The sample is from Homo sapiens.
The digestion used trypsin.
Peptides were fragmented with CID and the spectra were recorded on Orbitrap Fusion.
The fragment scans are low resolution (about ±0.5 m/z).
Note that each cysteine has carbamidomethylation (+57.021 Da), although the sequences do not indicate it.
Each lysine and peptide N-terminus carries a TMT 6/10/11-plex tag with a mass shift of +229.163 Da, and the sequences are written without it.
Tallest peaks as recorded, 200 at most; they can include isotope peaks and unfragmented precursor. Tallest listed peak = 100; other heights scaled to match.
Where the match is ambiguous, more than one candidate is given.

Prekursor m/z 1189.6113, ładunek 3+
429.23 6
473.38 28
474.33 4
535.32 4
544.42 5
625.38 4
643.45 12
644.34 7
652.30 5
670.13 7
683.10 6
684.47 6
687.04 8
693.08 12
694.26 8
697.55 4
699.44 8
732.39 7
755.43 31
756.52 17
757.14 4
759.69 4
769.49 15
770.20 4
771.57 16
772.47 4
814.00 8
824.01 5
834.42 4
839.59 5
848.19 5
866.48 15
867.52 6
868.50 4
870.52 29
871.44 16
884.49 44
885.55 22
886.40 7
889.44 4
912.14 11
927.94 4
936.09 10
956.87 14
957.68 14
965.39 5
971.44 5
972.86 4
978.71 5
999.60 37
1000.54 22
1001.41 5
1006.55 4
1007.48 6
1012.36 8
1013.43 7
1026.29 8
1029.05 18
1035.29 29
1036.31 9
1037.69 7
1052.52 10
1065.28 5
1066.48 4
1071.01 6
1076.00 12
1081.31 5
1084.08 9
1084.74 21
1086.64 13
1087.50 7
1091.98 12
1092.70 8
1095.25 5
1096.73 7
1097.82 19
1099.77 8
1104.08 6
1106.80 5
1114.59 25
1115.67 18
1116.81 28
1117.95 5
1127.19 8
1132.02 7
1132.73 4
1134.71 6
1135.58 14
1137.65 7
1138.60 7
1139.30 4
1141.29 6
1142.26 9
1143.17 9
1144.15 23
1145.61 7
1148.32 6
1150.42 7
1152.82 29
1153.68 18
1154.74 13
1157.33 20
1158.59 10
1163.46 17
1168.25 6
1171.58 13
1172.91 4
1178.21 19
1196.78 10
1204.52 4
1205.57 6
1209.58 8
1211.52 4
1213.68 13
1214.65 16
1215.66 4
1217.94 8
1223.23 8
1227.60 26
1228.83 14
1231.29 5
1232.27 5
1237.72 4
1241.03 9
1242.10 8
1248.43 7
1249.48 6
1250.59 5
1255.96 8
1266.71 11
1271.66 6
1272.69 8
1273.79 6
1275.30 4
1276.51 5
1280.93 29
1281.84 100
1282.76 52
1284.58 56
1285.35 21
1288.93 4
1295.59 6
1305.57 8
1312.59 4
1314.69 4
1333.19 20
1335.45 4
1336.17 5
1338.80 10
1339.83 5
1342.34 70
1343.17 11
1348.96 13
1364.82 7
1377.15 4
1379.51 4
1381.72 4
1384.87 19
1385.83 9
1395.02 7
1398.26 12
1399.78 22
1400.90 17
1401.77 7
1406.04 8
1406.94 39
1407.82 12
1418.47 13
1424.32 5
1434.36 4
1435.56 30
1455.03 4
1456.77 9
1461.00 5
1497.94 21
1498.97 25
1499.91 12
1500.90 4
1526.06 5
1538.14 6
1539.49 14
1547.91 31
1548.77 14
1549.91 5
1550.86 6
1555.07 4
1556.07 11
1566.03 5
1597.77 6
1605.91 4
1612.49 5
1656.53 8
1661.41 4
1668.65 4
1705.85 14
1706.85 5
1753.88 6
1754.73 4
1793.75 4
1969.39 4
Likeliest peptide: NLSVQVSEAN[Deamidated]LIGTGTSEHWVDDEGPQPK 35%; NLSVQVSEANLIGTGTSEHWVDDEGPQ[Deamidated]PK 5%; another sequence or form 60%
Observed mass: 3565.812 Da
Labelled peaks, assuming the first:
473.38,y2
755.43,y5
884.49,y6
999.60,y7
1114.59,y8
1213.68,y9
1399.78,y10
1006.55,y16 2+
1035.29,y17 2+
1241.03,y21 2+
1305.57,y22 2+
1612.49,y28 2+
544.42,b3
643.45,b4
771.57,b5
870.52,b6
1086.64,b8
1272.69,b10
1498.97,b12
1084.74,b19 2+
1284.58,b22 2+
1342.34,b23 2+
1406.94,b24 2+
1435.56,b25 2+
1547.91,b27 2+
1381.72,y10-H2O
625.38,b4-H2O
1333.19,b23-H2O 2+
474.33,y2 isotope
756.52,y5 isotope
772.47,b5 isotope
871.44,b6 isotope
885.55,y6 isotope
1000.54,y7 isotope
1087.50,b8 isotope
1115.67,y8 isotope
1273.79,b10 isotope
1400.90,y10 isotope
1499.91,b12 isotope